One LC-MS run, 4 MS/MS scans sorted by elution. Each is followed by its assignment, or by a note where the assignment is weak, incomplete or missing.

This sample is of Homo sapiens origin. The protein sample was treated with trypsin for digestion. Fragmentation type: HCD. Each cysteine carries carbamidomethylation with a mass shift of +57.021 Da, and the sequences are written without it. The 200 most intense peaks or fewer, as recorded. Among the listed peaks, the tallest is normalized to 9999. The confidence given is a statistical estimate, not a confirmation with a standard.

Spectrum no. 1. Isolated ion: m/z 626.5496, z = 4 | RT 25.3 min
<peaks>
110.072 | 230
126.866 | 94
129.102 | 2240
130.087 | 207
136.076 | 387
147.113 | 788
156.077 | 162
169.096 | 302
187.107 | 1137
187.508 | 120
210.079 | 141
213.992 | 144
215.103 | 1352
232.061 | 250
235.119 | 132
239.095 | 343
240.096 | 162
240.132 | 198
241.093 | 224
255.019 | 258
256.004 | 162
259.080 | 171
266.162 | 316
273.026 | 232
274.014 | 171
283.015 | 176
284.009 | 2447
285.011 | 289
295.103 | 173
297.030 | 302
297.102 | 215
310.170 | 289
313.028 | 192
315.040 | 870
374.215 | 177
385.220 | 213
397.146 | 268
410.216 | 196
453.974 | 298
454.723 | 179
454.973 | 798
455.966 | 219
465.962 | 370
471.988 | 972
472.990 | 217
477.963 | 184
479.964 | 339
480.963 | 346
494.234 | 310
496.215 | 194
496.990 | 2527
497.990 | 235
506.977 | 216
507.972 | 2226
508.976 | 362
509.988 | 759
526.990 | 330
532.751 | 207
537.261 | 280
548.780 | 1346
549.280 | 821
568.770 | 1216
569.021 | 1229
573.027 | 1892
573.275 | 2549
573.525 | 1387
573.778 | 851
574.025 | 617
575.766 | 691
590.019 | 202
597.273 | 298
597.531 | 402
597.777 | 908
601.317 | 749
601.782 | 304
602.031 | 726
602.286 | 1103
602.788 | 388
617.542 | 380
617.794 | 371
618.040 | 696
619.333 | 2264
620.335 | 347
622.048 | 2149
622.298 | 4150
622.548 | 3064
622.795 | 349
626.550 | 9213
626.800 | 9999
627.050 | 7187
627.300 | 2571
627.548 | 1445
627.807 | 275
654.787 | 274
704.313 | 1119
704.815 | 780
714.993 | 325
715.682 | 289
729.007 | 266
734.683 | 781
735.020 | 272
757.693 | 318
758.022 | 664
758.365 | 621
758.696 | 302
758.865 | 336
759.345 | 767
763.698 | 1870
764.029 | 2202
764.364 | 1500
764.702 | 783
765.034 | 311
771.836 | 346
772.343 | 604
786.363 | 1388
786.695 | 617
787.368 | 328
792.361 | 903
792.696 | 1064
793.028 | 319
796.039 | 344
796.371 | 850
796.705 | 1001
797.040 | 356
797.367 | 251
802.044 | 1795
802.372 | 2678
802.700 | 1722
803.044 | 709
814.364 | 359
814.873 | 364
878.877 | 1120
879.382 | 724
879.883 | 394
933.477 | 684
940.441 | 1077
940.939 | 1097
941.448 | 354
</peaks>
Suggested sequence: VDSGHKPHEYQEYGEKPHTHK
Est. probability: 0.99
Source protein: Zinc finger protein 563 (ZNF563, Q8TA94)
Matched peaks:
imm(H): 110.072
y(1)-18: 129.102
y(1)-17: 130.087
imm(Y): 136.076
y(1): 147.113
a(2): 187.107
b(2): 215.103
y(2)-18: 266.162
y(5)^2: 310.170
y(6)^2: 374.215
y(3): 385.220
internal-DSGH: 397.146
internal-SGHK: 410.216
b(9)^2: 494.234
b(5): 496.215
y(9)^2: 548.780
y(9)^2 M+1: 549.280
y(19)^4: 573.027
y(19)^4 M+1: 573.275
y(19)^4 M+2: 573.525
y(19)^4 M+3: 573.778
b(10)^2: 575.766
y(5)-18: 601.317
y(20)^4: 601.782
y(20)^4 M+1: 602.031
y(20)^4 M+2: 602.286
y(5): 619.333
y(5) M+1: 620.335
p-18^4: 622.048
p-17^4: 622.298
p-17^4 M+1: 622.548
p-17^4 M+2: 622.795
p^4: 626.550
p^4 M+1: 626.800
p^4 M+2: 627.050
p^4 M+3: 627.300
b(12)^2: 704.313
b(12)^2 M+1: 704.815
y(17)^3: 715.682
y(18)^3: 734.683
y(18)^3 M+1: 735.020
y(19)^3: 763.698
y(19)^3 M+1: 764.029
y(19)^3 M+2: 764.364
y(19)^3 M+3: 764.702
b(20)^3: 786.363
b(20)^3 M+1: 786.695
y(20)^3: 802.044
y(20)^3 M+1: 802.372
y(20)^3 M+2: 802.700
b(14)^2: 814.364
b(14)^2 M+1: 814.873
b(15)^2: 878.877
b(15)^2 M+1: 879.382
b(15)^2 M+2: 879.883
y(8): 933.477
y(15)^2: 940.441
y(15)^2 M+1: 940.939
y(15)^2 M+2: 941.448

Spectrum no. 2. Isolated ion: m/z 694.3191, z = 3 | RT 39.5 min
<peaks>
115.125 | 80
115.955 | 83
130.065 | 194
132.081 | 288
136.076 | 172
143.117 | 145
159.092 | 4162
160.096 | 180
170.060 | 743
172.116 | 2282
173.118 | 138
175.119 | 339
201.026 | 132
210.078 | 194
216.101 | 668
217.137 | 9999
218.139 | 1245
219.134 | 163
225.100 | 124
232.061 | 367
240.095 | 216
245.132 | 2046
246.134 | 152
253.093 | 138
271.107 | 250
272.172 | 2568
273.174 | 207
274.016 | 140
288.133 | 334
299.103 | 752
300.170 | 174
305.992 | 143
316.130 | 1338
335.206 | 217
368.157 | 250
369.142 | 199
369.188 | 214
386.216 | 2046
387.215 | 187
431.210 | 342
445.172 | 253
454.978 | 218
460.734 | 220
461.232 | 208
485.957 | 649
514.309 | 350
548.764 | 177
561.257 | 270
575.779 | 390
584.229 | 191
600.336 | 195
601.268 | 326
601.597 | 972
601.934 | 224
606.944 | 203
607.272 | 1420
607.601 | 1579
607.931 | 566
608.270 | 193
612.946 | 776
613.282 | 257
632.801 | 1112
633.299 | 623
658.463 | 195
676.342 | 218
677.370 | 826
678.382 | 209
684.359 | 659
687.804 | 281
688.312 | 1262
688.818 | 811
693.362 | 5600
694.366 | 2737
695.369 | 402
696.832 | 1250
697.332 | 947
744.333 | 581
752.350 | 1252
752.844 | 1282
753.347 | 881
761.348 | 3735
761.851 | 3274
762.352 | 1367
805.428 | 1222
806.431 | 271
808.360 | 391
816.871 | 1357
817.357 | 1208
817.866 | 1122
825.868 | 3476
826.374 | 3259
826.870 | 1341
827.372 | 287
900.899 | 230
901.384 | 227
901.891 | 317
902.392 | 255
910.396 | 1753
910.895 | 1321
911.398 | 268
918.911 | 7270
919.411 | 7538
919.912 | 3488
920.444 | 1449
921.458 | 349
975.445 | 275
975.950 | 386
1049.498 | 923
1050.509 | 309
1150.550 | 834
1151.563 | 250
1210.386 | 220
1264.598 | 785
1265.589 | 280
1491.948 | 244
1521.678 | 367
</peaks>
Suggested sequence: MIWEEQNTEDQYKNPR
Est. probability: 0.99
Source protein: Zinc finger protein 563 (ZNF563, Q8TA94)
Matched peaks:
imm(Y): 136.076
imm(W): 159.092
imm(W) M+1: 160.096
y(1): 175.119
a(2): 217.137
a(2) M+1: 218.139
b(2): 245.132
b(2) M+1: 246.134
y(2): 272.172
y(2) M+1: 273.174
internal-WE-28: 288.133
internal-IW: 300.170
internal-WE: 316.130
y(3)-17: 369.188
y(3): 386.216
b(3): 431.210
internal-WEE: 445.172
y(7)^2: 460.734
y(7)^2 M+1: 461.232
y(4): 514.309
y(9)^2: 575.779
y(14)^3: 612.946
y(14)^3 M+1: 613.282
y(10)^2: 632.801
y(10)^2 M+1: 633.299
y(5): 677.370
p-18^3: 688.312
y(11)^2: 696.832
y(11)^2 M+1: 697.332
y(12)-18^2: 752.350
y(12)-17^2: 752.844
y(12)-17^2 M+1: 753.347
y(12)^2: 761.348
y(12)^2 M+1: 761.851
y(12)^2 M+2: 762.352
y(6): 805.428
y(6) M+1: 806.431
y(13)-18^2: 816.871
b(6): 817.357
y(13)^2: 825.868
y(13)^2 M+1: 826.374
y(13)^2 M+2: 826.870
y(13)^2 M+3: 827.372
y(14)-17^2: 910.396
y(14)-17^2 M+1: 910.895
y(14)-17^2 M+2: 911.398
y(14)^2: 918.911
y(14)^2 M+1: 919.411
y(14)^2 M+2: 919.912
y(7): 920.444
y(15)^2: 975.445
y(15)^2 M+1: 975.950
y(8): 1049.498
y(8) M+1: 1050.509
y(9): 1150.550
y(9) M+1: 1151.563
y(10): 1264.598
y(12): 1521.678

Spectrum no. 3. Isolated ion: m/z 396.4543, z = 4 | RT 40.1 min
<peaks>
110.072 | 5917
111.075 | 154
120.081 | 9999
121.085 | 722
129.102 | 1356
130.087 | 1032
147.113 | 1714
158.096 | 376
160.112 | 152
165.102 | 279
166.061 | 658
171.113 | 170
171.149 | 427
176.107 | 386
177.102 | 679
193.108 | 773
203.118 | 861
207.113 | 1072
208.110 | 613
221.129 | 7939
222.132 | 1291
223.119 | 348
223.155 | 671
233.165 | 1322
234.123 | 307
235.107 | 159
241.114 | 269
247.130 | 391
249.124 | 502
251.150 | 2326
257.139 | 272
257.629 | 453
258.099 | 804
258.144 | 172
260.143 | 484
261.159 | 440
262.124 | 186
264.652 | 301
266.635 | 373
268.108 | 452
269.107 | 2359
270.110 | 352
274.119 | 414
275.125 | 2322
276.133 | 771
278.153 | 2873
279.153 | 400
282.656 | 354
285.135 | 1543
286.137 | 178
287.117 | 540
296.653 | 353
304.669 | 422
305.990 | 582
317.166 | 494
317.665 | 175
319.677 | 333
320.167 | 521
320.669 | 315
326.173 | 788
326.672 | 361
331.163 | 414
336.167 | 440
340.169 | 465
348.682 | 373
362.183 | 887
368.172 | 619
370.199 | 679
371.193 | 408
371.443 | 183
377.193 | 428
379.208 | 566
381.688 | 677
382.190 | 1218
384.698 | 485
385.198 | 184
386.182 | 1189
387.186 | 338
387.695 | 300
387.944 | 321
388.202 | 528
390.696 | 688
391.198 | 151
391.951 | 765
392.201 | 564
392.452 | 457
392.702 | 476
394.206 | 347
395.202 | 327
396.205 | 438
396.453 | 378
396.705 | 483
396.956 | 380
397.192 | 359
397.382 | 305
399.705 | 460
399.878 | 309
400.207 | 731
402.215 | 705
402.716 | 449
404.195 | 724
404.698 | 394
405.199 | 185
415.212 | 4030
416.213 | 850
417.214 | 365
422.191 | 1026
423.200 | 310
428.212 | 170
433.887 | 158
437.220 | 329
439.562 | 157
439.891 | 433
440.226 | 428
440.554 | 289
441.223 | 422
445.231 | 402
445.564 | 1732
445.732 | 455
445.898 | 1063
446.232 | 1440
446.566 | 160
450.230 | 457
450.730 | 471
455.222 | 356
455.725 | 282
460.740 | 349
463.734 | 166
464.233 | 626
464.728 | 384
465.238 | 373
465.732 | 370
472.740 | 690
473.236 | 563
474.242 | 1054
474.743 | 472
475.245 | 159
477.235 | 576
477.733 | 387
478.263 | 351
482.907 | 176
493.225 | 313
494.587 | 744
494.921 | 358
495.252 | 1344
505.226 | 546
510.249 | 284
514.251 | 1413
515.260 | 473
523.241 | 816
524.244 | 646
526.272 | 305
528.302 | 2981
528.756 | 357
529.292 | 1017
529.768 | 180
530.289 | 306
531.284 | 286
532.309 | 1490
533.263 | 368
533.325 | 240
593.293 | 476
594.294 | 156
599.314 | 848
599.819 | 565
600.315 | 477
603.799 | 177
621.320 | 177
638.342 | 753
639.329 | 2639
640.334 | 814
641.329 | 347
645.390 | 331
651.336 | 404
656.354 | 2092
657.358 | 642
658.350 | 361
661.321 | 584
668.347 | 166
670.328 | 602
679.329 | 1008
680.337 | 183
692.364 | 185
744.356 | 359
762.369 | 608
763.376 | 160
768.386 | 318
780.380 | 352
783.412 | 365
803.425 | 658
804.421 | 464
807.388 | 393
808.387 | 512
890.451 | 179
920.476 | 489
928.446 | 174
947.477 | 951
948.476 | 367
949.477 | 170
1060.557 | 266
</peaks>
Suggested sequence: TFHHLGSFQIHMK
Est. probability: 0.99
Source protein: Zinc finger protein 563 (ZNF563, Q8TA94)
Matched peaks:
imm(H): 110.072
imm(H) M+1: 111.075
imm(F): 120.081
imm(F) M+1: 121.085
y(1)-18: 129.102
y(1)-17: 130.087
y(1): 147.113
internal-LG: 171.113
internal-SF-28: 207.113
y(3)^2: 208.110
a(2): 221.129
a(2) M+1: 222.132
internal-HL-28: 223.155
internal-SF: 235.107
internal-HM-28: 241.114
internal-HH-28: 247.130
b(2): 249.124
internal-HL: 251.150
internal-FH-28: 257.139
internal-LGS: 258.144
y(2)-18: 260.143
b(4)^2: 262.124
y(4)^2: 264.652
internal-HM: 269.107
internal-HM M+1: 270.110
internal-HH: 275.125
internal-FQ: 276.133
y(2): 278.153
internal-FH: 285.135
internal-FH M+1: 286.137
y(5)-17^2: 320.167
y(5)-17^2 M+1: 320.669
b(3)-18: 368.172
y(12)^4: 371.193
y(12)^4 M+1: 371.443
internal-QIH: 379.208
b(7)-18^2: 381.688
internal-IHM: 382.190
b(3): 386.182
b(3) M+1: 387.186
b(7)^2: 390.696
b(7)^2 M+1: 391.198
p-18^4: 391.951
p-17^4: 392.201
p-17^4 M+1: 392.452
p-17^4 M+2: 392.702
internal-HLGS: 395.202
p^4: 396.453
p^4 M+1: 396.705
p^4 M+2: 396.956
y(10)^3: 399.878
y(6)^2: 402.215
y(6)^2 M+1: 402.716
y(3): 415.212
y(3) M+1: 416.213
y(3) M+2: 417.214
internal-FHH: 422.191
y(7)-17^2: 437.220
internal-HHLG: 445.231
y(11)^3: 445.564
y(7)^2: 445.732
y(11)^3 M+1: 445.898
y(11)^3 M+2: 446.232
y(11)^3 M+3: 446.566
b(8)-18^2: 455.222
b(8)-18^2 M+1: 455.725
y(8)^2: 474.242
y(8)^2 M+1: 474.743
y(8)^2 M+2: 475.245
y(12)^3: 494.587
y(12)^3 M+1: 494.921
b(4)-18: 505.226
internal-QIHM: 510.249
b(4): 523.241
y(4): 528.302
y(10)^2: 599.314
y(10)^2 M+1: 599.819
y(10)^2 M+2: 600.315
y(5)-17: 639.329
y(5)-17 M+1: 640.334
y(5): 656.354
y(5) M+1: 657.358
b(7)-18: 762.369
b(7)-18 M+1: 763.376
b(7): 780.380
y(6): 803.425
y(7): 890.451
y(8): 947.477
y(8) M+1: 948.476
y(8) M+2: 949.477
y(9): 1060.557

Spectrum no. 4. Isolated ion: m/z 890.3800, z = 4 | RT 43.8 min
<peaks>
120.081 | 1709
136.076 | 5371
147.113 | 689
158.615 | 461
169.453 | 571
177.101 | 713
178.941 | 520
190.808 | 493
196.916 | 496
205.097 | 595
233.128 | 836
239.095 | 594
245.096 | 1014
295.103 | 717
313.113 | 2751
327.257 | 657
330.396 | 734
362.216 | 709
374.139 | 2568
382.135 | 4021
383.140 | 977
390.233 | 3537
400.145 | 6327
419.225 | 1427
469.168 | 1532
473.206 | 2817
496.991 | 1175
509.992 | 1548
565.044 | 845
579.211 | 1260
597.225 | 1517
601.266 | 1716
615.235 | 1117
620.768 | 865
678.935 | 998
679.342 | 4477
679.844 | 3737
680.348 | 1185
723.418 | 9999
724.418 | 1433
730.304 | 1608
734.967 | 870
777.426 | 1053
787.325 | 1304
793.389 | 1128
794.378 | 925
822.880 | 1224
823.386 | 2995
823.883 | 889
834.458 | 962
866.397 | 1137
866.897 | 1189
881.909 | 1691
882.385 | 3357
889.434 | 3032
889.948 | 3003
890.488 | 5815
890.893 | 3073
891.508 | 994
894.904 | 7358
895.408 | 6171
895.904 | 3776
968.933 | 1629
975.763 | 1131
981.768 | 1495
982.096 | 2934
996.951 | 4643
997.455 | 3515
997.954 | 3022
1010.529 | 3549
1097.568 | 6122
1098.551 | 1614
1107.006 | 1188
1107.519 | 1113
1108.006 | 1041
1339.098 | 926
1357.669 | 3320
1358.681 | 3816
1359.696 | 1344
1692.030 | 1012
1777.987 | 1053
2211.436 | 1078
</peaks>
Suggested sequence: Q(deam)GSGSSQPMEVQEGYGFGSGDDPYSSAEPHVSGVK
Est. probability: 0.35
Also possible: QGSGSSQ(deam)PMEVQEGYGFGSGDDPYSSAEPHVSGVK [0.30]; QGSGSSQPMEVQEGYGFGSGDDPYSSAEPHVSGVK picked at isotope +1 [0.15]; QGSGSSQPMEVQ(deam)EGYGFGSGDDPYSSAEPHVSGVK [0.10]
Source protein: Transcription intermediary factor 1-beta (TRIM28, Q13263)
Matched peaks, assuming the first:
imm(F): 120.081
imm(Y): 136.076
y(1): 147.113
internal-GF-28: 177.101
internal-GF: 205.097
b(4)-18: 313.113
y(7)^2: 362.216
y(4): 390.233
b(5)-18: 400.145
b(7)-18: 615.235
y(13)^2: 679.342
y(13)^2 M+1: 679.844
y(13)^2 M+2: 680.348
y(7): 723.418
y(7) M+1: 724.418
b(8): 730.304
y(15)^2: 794.378
y(16)^2: 822.880
y(8)-18: 834.458
y(17)^2: 866.397
y(17)^2 M+1: 866.897
y(18)^2: 894.904
y(18)^2 M+1: 895.408
y(18)^2 M+2: 895.904
y(20)^2: 996.951
y(20)^2 M+1: 997.455
y(20)^2 M+2: 997.954
y(10): 1010.529
y(11): 1097.568
y(22)^2: 1107.006
y(13): 1357.669
y(13) M+1: 1358.681